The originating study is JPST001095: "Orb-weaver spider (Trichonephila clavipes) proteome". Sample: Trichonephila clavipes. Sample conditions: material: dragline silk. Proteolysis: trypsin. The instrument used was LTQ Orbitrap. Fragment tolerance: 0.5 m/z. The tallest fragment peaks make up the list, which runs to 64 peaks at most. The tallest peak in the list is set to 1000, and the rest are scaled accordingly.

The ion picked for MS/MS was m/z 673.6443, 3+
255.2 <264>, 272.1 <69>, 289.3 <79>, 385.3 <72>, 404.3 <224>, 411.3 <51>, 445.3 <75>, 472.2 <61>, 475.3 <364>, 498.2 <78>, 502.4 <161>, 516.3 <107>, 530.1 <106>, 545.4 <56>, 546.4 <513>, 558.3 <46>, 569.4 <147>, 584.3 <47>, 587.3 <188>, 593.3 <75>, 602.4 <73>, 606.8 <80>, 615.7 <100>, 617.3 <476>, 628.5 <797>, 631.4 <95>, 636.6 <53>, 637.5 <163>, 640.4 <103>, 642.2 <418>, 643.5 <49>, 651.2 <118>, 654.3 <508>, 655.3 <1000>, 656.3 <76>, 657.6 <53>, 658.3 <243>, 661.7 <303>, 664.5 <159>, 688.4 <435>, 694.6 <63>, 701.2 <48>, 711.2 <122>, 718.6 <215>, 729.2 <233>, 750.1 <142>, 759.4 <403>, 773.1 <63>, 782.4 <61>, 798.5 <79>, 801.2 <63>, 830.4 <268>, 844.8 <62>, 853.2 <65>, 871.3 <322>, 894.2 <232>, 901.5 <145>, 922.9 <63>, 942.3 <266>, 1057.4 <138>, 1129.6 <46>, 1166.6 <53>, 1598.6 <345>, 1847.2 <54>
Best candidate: FGSGGPGGDSPAAATASEGNVGR
Assignment confidence: 90%
Mass error: +1.0 ppm | Share of listed intensity explained: 24% | Bonds covered: 11 of 22 | Source protein: Major ampullate spidroin 1B variant 1 (MaSp1B1, A0A8X6WIH2) | Organism: Trichonephila clavipes | Order not shown by the fragments: F1-G8, D9-A13
Peak assignments: 445.3 is y4, 475.3 is a6, 502.4 is y5, 530.1 is b13^2, 606.8 is b15-H2O^2, 615.7 is b15^2, 617.3 is b8, 631.4 is y6, 642.2 is b16-H2O^2, 651.2 is b16^2, 718.6 is y7, 750.1 is y17-H2O^2, 798.5 is y18-H2O^2, 844.8 is b20^2, 894.2 is b21^2, 922.9 is b22^2, 1129.6 is b14